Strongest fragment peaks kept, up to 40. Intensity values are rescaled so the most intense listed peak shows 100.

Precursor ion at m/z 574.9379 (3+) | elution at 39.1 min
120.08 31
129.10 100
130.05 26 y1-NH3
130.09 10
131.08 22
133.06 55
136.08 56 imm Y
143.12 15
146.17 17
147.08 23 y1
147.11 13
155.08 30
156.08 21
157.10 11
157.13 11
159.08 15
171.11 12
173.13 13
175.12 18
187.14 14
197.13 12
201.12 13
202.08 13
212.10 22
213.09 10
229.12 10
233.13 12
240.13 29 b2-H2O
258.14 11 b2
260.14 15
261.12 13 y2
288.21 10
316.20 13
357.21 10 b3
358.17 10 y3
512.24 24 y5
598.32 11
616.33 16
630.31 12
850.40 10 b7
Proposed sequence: EKVEYSNPYTPGPNQ
Estimated confidence: very high
Modified residues: none; Calculated mass: 1721.7897 Da; Matched intensity: 27%; Cleavages seen: 7 of 14; Neutral mass: 1721.792 Da; Specificity: one end was not made by the enzyme; Order not shown by the fragments: E1-K2, E4-N7, P8-T10, P11-G12

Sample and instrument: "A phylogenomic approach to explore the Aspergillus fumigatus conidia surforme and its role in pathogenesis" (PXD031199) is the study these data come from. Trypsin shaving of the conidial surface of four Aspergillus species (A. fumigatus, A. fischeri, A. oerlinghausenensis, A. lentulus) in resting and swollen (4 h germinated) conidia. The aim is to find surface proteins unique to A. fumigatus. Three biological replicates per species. Sample conditions: material: conidial surface peptides (trypsin shaving); medium: potato dextrose agar. Protease: trypsin. Instrument: Q Exactive HF.